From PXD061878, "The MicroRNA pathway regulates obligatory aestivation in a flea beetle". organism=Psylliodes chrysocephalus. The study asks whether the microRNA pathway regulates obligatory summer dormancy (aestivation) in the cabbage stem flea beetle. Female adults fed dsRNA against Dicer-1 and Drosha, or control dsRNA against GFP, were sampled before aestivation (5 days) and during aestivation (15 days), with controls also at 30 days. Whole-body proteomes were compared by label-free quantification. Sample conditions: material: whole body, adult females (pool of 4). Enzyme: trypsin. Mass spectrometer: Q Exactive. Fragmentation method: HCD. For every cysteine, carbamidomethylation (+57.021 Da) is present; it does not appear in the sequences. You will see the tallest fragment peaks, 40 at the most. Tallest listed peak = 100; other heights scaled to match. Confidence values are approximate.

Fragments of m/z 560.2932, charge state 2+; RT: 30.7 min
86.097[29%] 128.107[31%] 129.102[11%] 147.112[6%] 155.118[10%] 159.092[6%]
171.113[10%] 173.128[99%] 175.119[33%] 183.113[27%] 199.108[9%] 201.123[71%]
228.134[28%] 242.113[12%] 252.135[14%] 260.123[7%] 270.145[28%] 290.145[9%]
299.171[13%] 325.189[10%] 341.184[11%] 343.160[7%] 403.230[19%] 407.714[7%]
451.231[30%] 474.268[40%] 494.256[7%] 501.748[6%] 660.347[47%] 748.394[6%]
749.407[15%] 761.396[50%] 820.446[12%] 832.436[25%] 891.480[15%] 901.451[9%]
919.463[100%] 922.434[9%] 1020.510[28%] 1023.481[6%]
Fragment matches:
175.119  y1 +R
290.145  y2 +D
403.230  y3 +L
474.268  y4 +A
660.347  y5 +W
761.396  y6 +T
832.436  y7 +A
919.463  y8 +S
1020.510  y9 +T
201.123  b2 +VT
407.714  y7-H2O++
901.451  y8-H2O
451.231  y8-H2O++
501.748  y9-H2O++
183.113  b2-H2O
270.145  b3-H2O
341.184  b4-H2O
173.128  a2
242.113  int. TSA-H2O
260.123  int. TSA
86.097  imm. L/I
159.092  imm. W
First choice: VTSATWALDR - 0.99
Precursor mass error: -0.2 ppm
Matched intensity: 76%
Bonds covered: 9 of 9
Organism: Psylliodes chrysocephalus
Neutral mass: 1118.572 Da
Order not shown by the fragments: none